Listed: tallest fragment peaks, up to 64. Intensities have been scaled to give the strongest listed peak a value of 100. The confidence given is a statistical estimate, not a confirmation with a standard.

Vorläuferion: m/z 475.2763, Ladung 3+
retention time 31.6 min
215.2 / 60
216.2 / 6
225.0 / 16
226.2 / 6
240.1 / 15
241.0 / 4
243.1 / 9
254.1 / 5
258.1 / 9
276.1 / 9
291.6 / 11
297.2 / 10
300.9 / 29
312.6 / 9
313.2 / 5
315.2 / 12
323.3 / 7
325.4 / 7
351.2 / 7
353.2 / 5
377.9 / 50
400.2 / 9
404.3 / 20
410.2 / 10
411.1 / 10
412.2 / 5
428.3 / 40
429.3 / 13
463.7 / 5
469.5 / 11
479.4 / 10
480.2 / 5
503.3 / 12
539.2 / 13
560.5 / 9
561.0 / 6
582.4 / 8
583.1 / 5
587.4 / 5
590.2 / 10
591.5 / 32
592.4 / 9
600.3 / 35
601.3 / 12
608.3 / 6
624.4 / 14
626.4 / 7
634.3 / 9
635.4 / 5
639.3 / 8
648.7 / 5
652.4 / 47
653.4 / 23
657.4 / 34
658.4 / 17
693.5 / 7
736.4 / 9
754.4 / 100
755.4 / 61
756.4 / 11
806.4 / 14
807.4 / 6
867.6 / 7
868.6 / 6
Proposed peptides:
1) ELGEKIPGPVKEK (confident)
Modifications: none | Molecular formula: C64H110N16O20 | Calculated monoisotopic mass: 1422.8082 Da | Share of listed intensity explained: 64% | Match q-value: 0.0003 | Precursor neutral mass: 1422.807 Da | Stretches of unproven order: E1-L2, G3-K5, E12-K13
Assignments: 215.2 a2, 225.0 b2-H2O, 243.1 b2, 276.1 y2, 300.9 y5++, 377.9 y7++, 404.3 y3, 469.5 precursor-H2O+++, 503.3 y4, 539.2 b5-H2O, 582.4 y11-H2O++ or y5-H2O, 591.5 y11++, 600.3 y5, 601.3 y5 isotope, 652.4 b6-H2O, 653.4 b6-H2O isotope, 657.4 y6, 658.4 y6 isotope, 736.4 y7-H2O, 754.4 y7, 755.4 y7 isotope, 806.4 b8-H2O, 867.6 y8

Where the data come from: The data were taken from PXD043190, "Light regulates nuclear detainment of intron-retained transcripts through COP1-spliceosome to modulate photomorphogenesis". The sample derives from Arabidopsis thaliana. Recorded for this sample: genotype: DCS5 overexpression (YFP tag); treatment: immunoprecipitation bait DCS5 (YFP tag). The peptides result from digestion with trypsin. Instrument: Orbitrap Fusion, HCD. Fragments were measured at unit resolution, so match them within 0.5 m/z.